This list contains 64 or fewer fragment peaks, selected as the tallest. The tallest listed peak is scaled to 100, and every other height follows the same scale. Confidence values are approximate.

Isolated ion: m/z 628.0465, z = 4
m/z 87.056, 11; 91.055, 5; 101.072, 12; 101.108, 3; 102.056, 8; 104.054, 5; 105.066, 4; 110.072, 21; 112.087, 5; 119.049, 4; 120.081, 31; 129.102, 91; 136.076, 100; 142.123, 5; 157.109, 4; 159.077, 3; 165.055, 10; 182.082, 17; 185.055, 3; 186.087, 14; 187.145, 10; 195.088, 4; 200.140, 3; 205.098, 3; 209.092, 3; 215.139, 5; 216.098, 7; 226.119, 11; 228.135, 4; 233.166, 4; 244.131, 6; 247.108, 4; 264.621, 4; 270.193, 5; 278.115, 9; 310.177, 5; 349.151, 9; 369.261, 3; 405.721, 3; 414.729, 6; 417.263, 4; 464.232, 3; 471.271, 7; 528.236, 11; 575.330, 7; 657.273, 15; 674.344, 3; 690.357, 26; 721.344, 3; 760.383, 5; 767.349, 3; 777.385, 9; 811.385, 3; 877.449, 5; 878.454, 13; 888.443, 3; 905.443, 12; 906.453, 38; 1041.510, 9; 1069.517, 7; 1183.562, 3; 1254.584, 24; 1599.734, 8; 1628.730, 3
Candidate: RSM(+15.99)HEFSAKDIDGHMVNLDKY [60%]
Fragment assignments: 182.082 = y(1) +Y, 310.177 = y(2) +K, 528.236 = b(4), 264.621 = b(4)++, 657.273 = b(5) +E, 87.056 = N immonium, 101.108 = K immonium, 102.056 = E immonium, 104.054 = M immonium, 110.072 = H immonium, 112.087 = R-NH3 immonium, 120.081 = F immonium, 136.076 = Y immonium

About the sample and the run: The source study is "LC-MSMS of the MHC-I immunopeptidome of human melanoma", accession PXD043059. The origin of the sample is Homo sapiens. Sample details: extract: MHC class I immunoprecipitated peptides. These are peptides measured without any protease digest. The measurements were made on orbitrap.